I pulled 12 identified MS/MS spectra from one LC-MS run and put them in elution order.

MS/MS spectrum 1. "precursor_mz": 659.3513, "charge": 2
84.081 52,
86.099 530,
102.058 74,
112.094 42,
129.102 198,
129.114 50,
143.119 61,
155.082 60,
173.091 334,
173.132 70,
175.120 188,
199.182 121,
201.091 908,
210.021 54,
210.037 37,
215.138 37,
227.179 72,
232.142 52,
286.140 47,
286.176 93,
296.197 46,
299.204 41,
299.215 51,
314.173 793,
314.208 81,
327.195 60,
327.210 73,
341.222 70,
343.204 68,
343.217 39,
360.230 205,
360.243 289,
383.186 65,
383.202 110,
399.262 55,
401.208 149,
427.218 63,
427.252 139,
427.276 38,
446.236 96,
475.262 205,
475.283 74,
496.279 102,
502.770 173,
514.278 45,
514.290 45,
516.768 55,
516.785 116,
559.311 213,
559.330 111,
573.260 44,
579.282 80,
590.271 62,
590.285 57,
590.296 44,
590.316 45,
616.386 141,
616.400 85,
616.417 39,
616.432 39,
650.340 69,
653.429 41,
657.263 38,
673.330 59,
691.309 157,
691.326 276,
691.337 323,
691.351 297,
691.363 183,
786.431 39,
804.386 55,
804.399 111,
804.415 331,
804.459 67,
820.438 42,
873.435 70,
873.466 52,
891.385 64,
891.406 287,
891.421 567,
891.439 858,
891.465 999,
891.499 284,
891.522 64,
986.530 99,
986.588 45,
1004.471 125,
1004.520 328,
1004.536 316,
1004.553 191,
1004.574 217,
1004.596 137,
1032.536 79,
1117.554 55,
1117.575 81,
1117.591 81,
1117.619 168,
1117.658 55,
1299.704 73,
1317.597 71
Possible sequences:
1. AELLSLTDDKGR (prob. 99%)
Calculated monoisotopic mass: 1316.6936 Da
Cleavages seen: 10 of 11
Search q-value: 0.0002
What each peak is: immonium K-NH3 84.081, immonium L/I 86.099, immonium R 129.114, a2 173.091, y1 175.120, b2 201.091, int LT 215.138, y2 232.142, a3 286.176, int LLS-H2O 296.197, b3 314.173, int LLS 314.208, y3-NH3 343.204, y3 360.230, a4 399.262, b4 427.252, y8^2 446.236, y4 475.262, b5-H2O 496.279, y9^2 502.770, b5 514.290, y10^2 559.311, y5-NH3 573.260, y5 590.285, precursor-H2O^2 650.340, y6-H2O 673.330, y6 691.337, y7 804.415, y8-H2O 873.435, y8 891.465, y9-H2O 986.530, y9 1004.536, y10 1117.619

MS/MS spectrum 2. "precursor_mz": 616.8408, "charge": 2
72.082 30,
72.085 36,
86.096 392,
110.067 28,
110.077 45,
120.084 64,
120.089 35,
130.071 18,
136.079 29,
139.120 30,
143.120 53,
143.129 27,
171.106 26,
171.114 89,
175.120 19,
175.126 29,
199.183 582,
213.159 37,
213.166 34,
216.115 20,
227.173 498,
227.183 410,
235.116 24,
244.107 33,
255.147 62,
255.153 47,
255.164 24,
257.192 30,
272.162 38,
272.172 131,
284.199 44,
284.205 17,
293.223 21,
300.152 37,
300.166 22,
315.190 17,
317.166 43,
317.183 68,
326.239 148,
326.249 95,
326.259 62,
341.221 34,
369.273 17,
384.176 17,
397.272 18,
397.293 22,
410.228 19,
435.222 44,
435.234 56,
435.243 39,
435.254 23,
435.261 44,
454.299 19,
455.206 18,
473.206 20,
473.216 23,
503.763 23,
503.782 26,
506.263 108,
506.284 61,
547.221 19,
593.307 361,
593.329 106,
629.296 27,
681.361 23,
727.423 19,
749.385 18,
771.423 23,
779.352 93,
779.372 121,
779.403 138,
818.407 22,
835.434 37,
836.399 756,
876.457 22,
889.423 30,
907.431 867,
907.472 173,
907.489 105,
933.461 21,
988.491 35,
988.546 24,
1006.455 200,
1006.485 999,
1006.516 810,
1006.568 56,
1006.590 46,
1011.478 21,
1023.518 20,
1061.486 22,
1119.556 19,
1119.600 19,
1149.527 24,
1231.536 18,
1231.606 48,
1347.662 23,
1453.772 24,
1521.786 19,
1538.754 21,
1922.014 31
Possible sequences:
1. LIVAGWSAYPR (prob. 99%)
Calculated monoisotopic mass: 1231.6713 Da
Cleavages seen: 10 of 10
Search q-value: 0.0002
What each peak is: immonium V 72.082, immonium L/I 86.096, int VA 171.114, y1 175.120, a2 199.183, int IV 213.159, b2 227.173, int GW 244.107, y2-NH3 255.147, y2 272.172, b3 326.239, y3 435.234, b5 454.299, y9^2 503.763, y4 506.263, y5 593.307, b7 727.423, y6 779.372, y7-H2O 818.407, y7 836.399, y8-H2O 889.423, y8 907.431, y9-H2O 988.491, y9 1006.516, y10 1119.600

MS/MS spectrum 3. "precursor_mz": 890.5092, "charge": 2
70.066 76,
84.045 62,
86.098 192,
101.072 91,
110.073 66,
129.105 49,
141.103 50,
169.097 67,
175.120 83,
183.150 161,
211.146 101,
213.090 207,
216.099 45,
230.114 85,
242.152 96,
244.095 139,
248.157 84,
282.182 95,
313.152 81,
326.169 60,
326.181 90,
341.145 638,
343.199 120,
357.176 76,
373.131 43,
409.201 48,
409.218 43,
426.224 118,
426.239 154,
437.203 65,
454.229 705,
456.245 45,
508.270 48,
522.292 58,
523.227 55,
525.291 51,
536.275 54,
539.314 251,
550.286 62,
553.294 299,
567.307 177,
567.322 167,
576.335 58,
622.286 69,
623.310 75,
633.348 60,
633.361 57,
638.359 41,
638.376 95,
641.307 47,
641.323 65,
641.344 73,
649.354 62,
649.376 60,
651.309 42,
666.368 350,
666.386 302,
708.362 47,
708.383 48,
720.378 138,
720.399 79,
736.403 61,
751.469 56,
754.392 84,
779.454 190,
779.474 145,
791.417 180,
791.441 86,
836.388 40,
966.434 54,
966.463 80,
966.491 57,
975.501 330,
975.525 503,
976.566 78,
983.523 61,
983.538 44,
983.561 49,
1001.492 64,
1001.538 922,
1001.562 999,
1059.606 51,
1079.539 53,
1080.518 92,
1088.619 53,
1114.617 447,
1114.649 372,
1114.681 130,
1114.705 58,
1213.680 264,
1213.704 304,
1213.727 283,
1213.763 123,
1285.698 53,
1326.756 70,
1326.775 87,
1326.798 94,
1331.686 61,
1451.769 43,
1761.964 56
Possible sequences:
1. LPDQIVIPIASGSQLTK (prob. 99%)
Calculated monoisotopic mass: 1779.0142 Da
Cleavages seen: 11 of 16
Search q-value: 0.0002
What each peak is: immonium P 70.066, immonium Q-NH3 84.045, immonium L/I 86.098, immonium Q 101.072, a2 183.150, b2 211.146, int ASG 216.099, y2 248.157, int PIA 282.182, b3 326.169, int PDQ 341.145, int QLT 343.199, int DQI 357.176, b4-NH3 437.203, b4 454.229, int DQIV 456.245, b5-NH3 550.286, int PDQIV 553.294, b5 567.307, y5 576.335, y6 633.361, b6-NH3 649.354, b6 666.386, y7 720.399, a7 751.469, b7 779.474, y8 791.417, y10-H2O 983.561, y10 1001.562, y11 1114.649, y12 1213.704, y13 1326.798

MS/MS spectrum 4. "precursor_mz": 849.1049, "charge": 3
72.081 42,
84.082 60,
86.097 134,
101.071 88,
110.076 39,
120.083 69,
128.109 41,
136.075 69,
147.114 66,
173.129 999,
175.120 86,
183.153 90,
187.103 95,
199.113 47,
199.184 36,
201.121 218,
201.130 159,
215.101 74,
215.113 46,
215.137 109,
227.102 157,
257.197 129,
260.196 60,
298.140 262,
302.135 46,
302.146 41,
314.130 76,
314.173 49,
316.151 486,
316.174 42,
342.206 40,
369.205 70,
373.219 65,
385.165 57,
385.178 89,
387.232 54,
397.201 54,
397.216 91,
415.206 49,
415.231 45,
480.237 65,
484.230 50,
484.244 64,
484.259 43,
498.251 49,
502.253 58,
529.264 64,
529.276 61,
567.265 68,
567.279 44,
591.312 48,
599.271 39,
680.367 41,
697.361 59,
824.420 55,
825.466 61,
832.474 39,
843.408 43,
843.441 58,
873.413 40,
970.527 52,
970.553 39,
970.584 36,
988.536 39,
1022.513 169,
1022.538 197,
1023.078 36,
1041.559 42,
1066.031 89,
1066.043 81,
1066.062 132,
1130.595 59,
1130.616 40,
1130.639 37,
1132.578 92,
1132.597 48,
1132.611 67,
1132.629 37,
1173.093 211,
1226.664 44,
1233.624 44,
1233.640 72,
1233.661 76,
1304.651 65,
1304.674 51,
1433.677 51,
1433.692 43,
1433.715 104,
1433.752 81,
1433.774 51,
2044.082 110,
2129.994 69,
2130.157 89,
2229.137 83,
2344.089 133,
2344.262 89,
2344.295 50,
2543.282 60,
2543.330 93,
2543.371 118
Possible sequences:
1. TVDVSPEAVTIEATGGADKLEAMLK (prob. 99%)
Calculated monoisotopic mass: 2544.2993 Da
Cleavages seen: 12 of 24
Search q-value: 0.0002
What each peak is: immonium V 72.081, immonium L/I 86.097, y1 147.114, a2 173.129, b2 201.121, int VD 215.101, int TI 215.137, int PE 227.102, y2 260.196, b3-H2O 298.140, int DVS 302.135, b3 316.151, b4-H2O 397.201, b5-H2O 484.244, int PEAVT 498.251, b5 502.253, y5 591.312, y16^2 824.420, precursor-NH3^3 843.441, y20^2 1022.538, y21^2 1066.043, y11 1132.597, y23^2 1173.093, y12 1233.661, y13 1304.674, y14 1433.715, y20 2044.082

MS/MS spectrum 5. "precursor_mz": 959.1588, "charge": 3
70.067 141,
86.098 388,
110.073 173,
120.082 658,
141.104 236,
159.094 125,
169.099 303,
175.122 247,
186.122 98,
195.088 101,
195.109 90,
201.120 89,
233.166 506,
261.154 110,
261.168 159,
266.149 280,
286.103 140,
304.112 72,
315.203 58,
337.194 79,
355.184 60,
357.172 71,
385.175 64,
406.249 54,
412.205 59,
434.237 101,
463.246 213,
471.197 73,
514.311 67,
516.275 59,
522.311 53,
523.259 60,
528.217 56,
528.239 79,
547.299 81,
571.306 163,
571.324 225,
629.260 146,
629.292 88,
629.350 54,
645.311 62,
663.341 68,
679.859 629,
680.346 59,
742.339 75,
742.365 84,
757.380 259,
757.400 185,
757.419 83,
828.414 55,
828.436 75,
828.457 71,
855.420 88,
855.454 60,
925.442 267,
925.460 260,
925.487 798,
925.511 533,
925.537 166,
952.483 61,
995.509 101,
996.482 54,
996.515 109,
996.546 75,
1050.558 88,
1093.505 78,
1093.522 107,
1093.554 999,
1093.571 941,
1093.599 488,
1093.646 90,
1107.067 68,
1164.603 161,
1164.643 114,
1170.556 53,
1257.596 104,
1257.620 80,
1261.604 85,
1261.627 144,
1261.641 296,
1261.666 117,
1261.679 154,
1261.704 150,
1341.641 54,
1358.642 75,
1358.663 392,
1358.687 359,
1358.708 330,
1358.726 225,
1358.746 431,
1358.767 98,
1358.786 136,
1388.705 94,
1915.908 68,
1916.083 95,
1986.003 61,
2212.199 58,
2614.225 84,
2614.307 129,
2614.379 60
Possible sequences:
1. FLSDTVLLTGHGFEPPAPAPAWGPLER (prob. 90%)
Calculated monoisotopic mass: 2874.4705 Da
Cleavages seen: 12 of 26
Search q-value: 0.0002
What each peak is: immonium P 70.067, immonium L/I 86.098, immonium H 110.073, immonium F 120.082, immonium W 159.094, y1 175.122, a2 233.166, int PPA 266.149, int SDT-H2O 286.103, int SDT 304.112, int PPAPA 434.237, y8^2 463.246, int HGFE 471.197, y10^2 547.299, y5 571.324, b6 663.341, y13^2 679.859, y6 757.400, y7 828.436, y8 925.487, y9 996.515, y10 1093.571, y21^2 1107.067, y11 1164.603, y12 1261.666, y13 1358.726, b13 1388.705

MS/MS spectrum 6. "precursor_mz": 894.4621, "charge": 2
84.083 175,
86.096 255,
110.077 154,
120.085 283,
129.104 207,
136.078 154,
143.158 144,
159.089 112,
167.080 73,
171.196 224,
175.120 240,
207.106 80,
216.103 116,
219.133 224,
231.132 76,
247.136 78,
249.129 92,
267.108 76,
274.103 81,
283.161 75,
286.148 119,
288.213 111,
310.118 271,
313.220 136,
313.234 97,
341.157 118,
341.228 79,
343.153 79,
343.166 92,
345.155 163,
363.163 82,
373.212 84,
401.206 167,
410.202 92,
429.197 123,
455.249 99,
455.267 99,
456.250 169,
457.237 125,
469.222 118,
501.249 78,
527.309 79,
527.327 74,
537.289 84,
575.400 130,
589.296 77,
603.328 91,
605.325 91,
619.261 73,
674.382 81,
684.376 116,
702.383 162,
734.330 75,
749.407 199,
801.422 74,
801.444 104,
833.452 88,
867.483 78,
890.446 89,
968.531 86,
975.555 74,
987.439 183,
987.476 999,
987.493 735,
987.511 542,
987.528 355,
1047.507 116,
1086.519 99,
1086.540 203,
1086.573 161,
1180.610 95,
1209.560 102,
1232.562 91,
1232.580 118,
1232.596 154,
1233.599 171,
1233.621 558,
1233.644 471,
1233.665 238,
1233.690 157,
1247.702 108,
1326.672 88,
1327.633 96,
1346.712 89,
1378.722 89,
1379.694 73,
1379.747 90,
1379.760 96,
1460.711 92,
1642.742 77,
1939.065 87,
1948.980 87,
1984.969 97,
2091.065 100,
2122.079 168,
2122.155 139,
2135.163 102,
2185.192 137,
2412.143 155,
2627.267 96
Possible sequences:
1. VDLGGIFVPGVEGMELR (prob. 90%)
Calculated monoisotopic mass: 1786.9288 Da
Cleavages seen: 6 of 16
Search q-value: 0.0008
What each peak is: immonium L/I 86.096, y1 175.120, b7-H2O 684.376, b7 702.383, b8 801.444, y8 890.446, y9 987.493, y10 1086.573, y11 1233.621, y12 1346.712

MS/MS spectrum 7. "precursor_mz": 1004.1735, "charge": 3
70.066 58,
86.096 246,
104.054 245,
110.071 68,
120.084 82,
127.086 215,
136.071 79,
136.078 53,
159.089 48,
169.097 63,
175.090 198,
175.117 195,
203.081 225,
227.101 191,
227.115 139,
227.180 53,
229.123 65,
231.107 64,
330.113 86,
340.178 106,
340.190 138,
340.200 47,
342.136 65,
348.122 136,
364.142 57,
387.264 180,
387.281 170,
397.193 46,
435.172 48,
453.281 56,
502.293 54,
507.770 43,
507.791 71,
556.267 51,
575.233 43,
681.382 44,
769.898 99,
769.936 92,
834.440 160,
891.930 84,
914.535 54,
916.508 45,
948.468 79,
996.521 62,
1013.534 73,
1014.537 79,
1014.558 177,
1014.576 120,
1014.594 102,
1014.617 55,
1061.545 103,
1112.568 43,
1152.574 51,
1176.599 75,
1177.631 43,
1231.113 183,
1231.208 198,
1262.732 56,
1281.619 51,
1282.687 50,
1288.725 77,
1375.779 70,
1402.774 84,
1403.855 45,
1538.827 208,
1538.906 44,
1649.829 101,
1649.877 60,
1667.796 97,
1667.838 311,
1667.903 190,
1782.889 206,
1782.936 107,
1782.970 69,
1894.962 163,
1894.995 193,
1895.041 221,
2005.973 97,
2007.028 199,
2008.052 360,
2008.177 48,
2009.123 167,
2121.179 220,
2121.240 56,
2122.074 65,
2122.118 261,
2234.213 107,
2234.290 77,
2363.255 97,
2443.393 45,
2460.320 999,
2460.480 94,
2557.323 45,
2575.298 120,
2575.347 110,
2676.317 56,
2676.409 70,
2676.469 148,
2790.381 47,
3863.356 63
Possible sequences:
1. AMMTDPELLLLDEPAAGLDLGGREDLVR (prob. 90%)
Calculated monoisotopic mass: 3009.5151 Da
Cleavages seen: 10 of 27
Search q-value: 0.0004
What each peak is: immonium P 70.066, immonium L/I 86.096, immonium M 104.054, a2 175.090, y1 175.117, b2 203.081, int MTD-H2O 330.113, int MTD 348.122, y3 387.264, b4 435.172, y4 502.293, y9^2 507.791, y16^2 834.440, y19-NH3^2 996.521, y9 1014.576, y10-NH3 1112.568, y12-NH3 1282.687, y15 1538.827, y16-H2O 1649.877, y16 1667.903, y17 1782.889, y20 2122.118, y26-H2O 2790.381

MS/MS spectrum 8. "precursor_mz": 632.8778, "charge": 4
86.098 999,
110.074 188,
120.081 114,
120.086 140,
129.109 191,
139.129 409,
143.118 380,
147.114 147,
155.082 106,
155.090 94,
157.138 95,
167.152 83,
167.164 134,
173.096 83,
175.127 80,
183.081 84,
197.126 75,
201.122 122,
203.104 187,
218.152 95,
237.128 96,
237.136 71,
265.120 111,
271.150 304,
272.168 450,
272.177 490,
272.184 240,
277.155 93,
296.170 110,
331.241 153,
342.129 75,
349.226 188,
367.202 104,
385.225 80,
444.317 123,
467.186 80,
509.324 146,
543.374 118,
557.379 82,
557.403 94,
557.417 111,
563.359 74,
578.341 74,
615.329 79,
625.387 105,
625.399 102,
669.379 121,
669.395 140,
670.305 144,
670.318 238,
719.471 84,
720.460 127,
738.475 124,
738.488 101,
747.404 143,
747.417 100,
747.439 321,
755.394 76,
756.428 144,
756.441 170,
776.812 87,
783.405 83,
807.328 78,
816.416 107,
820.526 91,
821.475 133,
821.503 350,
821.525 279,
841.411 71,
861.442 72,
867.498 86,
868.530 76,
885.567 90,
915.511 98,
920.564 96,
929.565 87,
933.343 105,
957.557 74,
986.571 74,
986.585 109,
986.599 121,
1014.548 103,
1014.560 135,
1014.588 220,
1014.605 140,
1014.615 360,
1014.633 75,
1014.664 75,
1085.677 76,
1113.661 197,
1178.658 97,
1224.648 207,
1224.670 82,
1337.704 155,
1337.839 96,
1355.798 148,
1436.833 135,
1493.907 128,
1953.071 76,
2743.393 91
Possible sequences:
1. EALALGHTPRPVLVGPVTYLLLAK (prob. 90%)
Calculated monoisotopic mass: 2527.4890 Da
Cleavages seen: 11 of 23
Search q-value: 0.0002
What each peak is: immonium L/I 86.098, immonium H 110.074, y1 147.114, y2-NH3 201.122, y2 218.152, b4-H2O 367.202, y4 444.317, y9^2 509.324, y5 557.403, int PVLVGP 563.359, b13-H2O^2 669.395, y6 720.460, b15-H2O^2 747.439, b15^2 756.441, y22^3 776.812, y7 821.503, y16^2 868.530, y8 920.564, b19^2 986.571, b12-H2O 1224.670, b13 1355.798, b14-H2O 1436.833

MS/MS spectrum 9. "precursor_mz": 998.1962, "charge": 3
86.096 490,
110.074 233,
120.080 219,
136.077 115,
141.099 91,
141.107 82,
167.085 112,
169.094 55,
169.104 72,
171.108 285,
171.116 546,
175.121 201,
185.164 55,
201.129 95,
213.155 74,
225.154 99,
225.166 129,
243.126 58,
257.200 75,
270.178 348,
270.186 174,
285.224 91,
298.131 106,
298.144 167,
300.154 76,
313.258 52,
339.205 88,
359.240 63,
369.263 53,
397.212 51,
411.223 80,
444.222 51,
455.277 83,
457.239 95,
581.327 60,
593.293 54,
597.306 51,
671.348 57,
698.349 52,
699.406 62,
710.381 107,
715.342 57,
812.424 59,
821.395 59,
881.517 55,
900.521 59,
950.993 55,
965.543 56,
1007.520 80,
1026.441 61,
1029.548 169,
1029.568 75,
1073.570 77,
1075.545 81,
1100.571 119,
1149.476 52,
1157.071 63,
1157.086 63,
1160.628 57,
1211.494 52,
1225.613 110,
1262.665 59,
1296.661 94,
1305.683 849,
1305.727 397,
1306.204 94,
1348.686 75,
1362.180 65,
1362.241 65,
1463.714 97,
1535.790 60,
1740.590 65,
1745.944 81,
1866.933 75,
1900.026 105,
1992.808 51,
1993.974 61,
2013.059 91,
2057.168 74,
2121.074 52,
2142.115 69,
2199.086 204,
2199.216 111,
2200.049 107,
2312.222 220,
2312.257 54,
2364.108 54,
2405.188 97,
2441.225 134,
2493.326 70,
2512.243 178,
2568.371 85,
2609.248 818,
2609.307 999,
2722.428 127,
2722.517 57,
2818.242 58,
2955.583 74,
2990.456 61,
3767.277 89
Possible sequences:
1. VAVIPAELGELPALRDFGDEEVLAELAR (prob. 90%)
Calculated monoisotopic mass: 2991.5917 Da
Cleavages seen: 13 of 27
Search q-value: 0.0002
What each peak is: immonium L/I 86.096, immonium F 120.080, b2 171.116, y1 175.121, b3 270.178, int PAE 298.144, y3 359.240, int GELP 397.212, int IPAE 411.223, y8 900.521, y17^2 950.993, y18^2 1007.520, y9 1029.548, y20^2 1100.571, y21^2 1157.086, y24-H2O^2 1296.661, y24^2 1305.683, y12 1348.686, y25^2 1362.241, y13 1463.714

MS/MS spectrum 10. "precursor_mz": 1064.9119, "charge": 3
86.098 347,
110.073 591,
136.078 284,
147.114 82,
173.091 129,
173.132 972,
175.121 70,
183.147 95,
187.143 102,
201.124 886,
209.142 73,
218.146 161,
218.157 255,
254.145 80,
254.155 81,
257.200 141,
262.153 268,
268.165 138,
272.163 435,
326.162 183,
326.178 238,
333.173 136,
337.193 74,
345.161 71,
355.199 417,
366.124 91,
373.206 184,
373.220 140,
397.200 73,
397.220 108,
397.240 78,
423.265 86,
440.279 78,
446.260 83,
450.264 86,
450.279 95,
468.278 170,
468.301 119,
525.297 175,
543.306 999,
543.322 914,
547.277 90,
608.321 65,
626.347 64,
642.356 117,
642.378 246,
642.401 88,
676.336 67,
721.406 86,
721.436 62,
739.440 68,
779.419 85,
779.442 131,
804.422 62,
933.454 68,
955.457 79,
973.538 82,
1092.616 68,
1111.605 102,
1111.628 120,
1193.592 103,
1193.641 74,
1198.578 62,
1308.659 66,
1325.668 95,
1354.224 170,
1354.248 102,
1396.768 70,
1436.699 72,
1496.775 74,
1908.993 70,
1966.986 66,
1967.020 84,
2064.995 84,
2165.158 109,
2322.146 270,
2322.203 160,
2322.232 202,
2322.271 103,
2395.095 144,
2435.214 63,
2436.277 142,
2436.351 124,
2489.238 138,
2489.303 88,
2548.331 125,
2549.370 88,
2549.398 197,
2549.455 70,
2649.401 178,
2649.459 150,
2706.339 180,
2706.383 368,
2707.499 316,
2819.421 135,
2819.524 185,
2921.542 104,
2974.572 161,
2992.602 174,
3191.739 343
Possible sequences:
1. SLATLGTLLGLADRVDVSASC(+57.02)SLLHVPLDAK (prob. 90%)
Calculated monoisotopic mass: 3191.7224 Da
Cleavages seen: 14 of 30
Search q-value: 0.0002
What each peak is: immonium L/I 86.098, immonium H 110.073, y1 147.114, b2 201.124, y2 218.146, b3-H2O 254.145, b3 272.163, y3 333.173, b4-H2O 355.199, b4 373.206, y4 446.260, b5-H2O 468.278, b6-H2O 525.297, b6 543.306, b7-H2O 626.347, y6 642.378, b8-H2O 739.440, y7 779.442, y26^2 1354.224, y18 1967.020, y23 2436.277, y24 2549.370, y28 2921.542, y29-H2O 2974.572, y29 2992.602

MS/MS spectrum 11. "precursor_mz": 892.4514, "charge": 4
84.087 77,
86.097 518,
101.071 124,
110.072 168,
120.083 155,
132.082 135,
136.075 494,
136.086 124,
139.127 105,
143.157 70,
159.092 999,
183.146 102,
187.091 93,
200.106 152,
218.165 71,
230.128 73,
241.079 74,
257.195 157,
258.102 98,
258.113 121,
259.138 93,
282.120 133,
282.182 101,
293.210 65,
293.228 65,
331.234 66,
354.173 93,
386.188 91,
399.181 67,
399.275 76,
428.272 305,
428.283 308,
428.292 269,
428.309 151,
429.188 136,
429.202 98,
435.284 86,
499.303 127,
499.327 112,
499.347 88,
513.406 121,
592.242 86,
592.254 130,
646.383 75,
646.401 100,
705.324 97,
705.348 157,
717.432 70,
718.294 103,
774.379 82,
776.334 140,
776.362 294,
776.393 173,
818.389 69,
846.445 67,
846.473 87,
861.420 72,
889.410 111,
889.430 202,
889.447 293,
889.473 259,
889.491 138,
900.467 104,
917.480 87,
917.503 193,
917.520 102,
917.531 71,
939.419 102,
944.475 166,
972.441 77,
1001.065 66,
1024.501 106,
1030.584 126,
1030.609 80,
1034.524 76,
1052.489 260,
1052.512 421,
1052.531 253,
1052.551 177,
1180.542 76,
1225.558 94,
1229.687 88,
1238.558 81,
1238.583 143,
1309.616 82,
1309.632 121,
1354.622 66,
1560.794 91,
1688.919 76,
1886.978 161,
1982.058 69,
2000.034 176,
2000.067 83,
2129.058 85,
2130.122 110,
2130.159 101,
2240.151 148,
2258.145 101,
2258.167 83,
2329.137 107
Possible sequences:
1. GSHFYLALYWAQELAQQTDDAKLAEAFAPLAK (prob. 99%)
Calculated monoisotopic mass: 3565.7882 Da
Cleavages seen: 19 of 31
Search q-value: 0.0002
What each peak is: immonium L/I 86.097, immonium Q 101.071, immonium H 110.072, immonium F 120.083, immonium Y 136.075, immonium W 159.092, b3 282.120, int APL 282.182, y3 331.234, y4 428.283, b4 429.188, y5 499.327, b5 592.254, y6 646.401, b6 705.324, y7 717.432, b7 776.362, y8 846.473, b8 889.447, y9-NH3 900.467, y9 917.503, y10 1030.584, b9-H2O 1034.524, b9 1052.512, b10 1238.583, b11 1309.632, y28-H2O^2 1560.794, y16 1688.919, y20 2130.122, y21-H2O 2240.151, y21 2258.167

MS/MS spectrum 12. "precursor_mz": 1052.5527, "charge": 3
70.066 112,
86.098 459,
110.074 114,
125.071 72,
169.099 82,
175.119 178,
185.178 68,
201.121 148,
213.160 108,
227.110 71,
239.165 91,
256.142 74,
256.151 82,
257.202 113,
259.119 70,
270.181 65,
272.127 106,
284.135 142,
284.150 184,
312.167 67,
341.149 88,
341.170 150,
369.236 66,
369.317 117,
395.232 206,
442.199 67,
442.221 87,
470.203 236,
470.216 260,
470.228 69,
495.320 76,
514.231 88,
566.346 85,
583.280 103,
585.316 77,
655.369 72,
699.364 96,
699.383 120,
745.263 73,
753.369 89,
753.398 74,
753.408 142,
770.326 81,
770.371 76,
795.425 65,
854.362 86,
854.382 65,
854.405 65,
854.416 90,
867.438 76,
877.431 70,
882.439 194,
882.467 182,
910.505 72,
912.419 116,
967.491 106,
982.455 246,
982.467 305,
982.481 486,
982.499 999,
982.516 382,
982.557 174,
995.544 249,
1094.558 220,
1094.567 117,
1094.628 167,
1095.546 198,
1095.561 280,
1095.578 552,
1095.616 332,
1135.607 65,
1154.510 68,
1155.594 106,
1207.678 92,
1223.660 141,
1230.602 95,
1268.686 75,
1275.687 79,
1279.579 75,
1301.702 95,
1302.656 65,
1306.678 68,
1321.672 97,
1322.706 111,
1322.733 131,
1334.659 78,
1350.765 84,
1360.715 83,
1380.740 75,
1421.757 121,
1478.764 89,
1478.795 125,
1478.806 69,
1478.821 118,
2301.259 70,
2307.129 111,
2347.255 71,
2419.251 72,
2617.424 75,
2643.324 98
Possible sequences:
1. VLSERNPADIPWGELGVDIVIESTGIFTK (prob. 90%)
Calculated monoisotopic mass: 3154.6550 Da
Cleavages seen: 13 of 28
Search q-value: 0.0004
What each peak is: immonium P 70.066, immonium L/I 86.098, b2 213.160, int LGV 270.181, int GVD 272.127, y3 395.232, int PWGE 470.203, b6 699.383, y7 753.408, y8 882.467, b9 982.499, y18^2 982.516, y9 995.544, y10 1094.628, b10 1095.578, y11 1207.678, y12 1322.733, b12-H2O 1360.715, y14 1478.806

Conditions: Sample source (organism): Streptomyces globisporus. Recorded for this sample: material: mycelium; setting: rhizosphere isolate of wild medicinal plants; medium: ISP-4 broth; time: 3 days growth; extract: intracellular proteins, tryptic digest. Digestion was done with trypsin. Instrument of acquisition: TripleTOF 5600.